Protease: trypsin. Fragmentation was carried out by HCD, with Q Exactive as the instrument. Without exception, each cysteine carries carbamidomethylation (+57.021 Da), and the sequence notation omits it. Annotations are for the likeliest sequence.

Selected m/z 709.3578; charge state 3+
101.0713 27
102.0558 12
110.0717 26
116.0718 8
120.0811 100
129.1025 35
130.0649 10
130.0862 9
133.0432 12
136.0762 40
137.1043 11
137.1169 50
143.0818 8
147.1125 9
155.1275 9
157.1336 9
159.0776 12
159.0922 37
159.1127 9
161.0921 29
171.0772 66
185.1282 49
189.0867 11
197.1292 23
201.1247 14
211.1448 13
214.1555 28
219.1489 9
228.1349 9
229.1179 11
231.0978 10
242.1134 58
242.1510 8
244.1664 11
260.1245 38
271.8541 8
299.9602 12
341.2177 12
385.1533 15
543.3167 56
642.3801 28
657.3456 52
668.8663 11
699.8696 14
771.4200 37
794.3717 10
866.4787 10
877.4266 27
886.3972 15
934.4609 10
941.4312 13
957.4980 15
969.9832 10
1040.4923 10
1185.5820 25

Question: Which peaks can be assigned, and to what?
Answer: {"E immonium": 102.06, "W immonium": 159.09, "a2": 161.09, "b2-H2O": 171.08, "y1": 185.13, "b2": 189.09, "b3-H2O": 242.11, "b3": 260.12, "y5": 543.32, "y6": 642.38, "y7": 771.42, "y15++": 877.43, "y8": 957.50, "y10": 1185.58}

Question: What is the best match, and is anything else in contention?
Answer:
1. TSALSDETK(+8)NNWEVSALSR(+10) [99%]